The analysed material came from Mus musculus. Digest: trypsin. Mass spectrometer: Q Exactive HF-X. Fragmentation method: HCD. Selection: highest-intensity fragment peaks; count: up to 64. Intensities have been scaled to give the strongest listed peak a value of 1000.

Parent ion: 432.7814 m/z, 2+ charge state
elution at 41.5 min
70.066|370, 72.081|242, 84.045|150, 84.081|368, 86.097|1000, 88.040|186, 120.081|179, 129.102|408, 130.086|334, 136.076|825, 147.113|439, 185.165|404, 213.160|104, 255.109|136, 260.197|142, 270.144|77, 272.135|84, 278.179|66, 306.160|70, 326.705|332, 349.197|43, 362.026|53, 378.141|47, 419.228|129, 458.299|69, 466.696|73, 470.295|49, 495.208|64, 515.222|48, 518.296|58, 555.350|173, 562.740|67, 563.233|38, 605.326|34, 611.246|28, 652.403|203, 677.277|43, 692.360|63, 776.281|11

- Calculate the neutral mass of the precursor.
  Mass (neutral) 863.548 Da, computed as (m/z − 1.00728) × 2.

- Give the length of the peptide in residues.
  8 amino acid residues.

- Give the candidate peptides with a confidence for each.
  IVPPPTLK - 0.99

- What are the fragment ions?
  - y1, 147.11
- y2, 260.20
- y4, 458.30
- y5, 555.35
- y5++, 278.18
- y6, 652.40
- y6++, 326.71
- b2, 213.16
- y1-H2O, 129.10
- y1-NH3, 130.09
- a2, 185.17
- imm(P), 70.07
- imm(V), 72.08
- imm(K-NH3), 84.08
- imm(L/I), 86.10